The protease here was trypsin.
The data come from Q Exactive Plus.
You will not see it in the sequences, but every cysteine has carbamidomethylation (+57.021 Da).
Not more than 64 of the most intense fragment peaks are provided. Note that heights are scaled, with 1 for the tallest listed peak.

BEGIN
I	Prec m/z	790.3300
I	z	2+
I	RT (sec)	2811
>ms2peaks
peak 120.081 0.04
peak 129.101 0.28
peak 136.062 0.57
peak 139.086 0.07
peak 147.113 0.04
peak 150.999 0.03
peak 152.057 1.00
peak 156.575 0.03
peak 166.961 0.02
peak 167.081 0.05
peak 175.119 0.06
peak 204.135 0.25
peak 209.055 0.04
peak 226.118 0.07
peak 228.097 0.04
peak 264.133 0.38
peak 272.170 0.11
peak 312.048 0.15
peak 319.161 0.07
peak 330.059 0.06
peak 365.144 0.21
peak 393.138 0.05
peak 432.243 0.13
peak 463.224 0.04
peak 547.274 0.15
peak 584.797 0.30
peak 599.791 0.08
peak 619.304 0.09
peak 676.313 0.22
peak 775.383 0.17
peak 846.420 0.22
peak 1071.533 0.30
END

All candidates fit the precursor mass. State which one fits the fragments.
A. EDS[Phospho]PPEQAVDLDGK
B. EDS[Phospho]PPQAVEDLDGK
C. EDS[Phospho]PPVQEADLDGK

B - EDS[Phospho]PPQAVEDLDGK. b and y ions that find a matching peak: 7 for A, 10 for B and 7 for C.

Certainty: confident, 99%
Explained peaks: 584.80 y11^2, 1071.53 y10, 129.10 y1-H2O, 204.14 y2, 846.42 y8, 676.31 y6, 775.38 y7, 547.27 y5, 432.24 y4, 619.30 y12-H3PO4^2, 319.16 y3, 147.11 y1